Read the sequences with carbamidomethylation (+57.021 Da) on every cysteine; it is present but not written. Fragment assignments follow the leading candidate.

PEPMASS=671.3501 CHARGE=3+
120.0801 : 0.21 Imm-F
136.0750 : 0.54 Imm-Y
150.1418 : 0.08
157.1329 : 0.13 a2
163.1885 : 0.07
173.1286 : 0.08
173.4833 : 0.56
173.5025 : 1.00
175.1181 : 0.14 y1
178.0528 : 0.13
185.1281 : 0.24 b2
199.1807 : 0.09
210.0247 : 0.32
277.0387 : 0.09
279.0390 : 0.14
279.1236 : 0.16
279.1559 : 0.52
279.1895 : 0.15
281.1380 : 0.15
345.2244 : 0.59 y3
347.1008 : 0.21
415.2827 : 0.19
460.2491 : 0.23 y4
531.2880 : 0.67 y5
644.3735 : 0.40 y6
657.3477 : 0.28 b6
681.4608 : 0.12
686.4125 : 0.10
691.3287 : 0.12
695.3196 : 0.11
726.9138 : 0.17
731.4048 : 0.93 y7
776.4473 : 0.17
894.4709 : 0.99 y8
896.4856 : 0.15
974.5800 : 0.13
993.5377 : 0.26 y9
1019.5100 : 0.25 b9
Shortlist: {"IALTEEFSQVYSLADGIR": 0.99}
Formula: C90H142N22O30
Theoretical neutral mass: 2011.0262 Da
Intensity explained: 54%
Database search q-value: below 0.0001
Protein match: Zinc finger ZZ-type and EF-hand domain-containing protein 1 (Zzef1, Q5SSH7)
Organism: Mus musculus
Residues whose order the peaks leave open: I1-A2, L3-E6, F7-Q9, G16-I17

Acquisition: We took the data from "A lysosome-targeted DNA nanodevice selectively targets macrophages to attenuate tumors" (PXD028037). In terms of species, the sample is from Mus musculus. Proteins were digested with trypsin. Fragmentation was carried out by HCD, with Orbitrap Fusion Lumos as the instrument.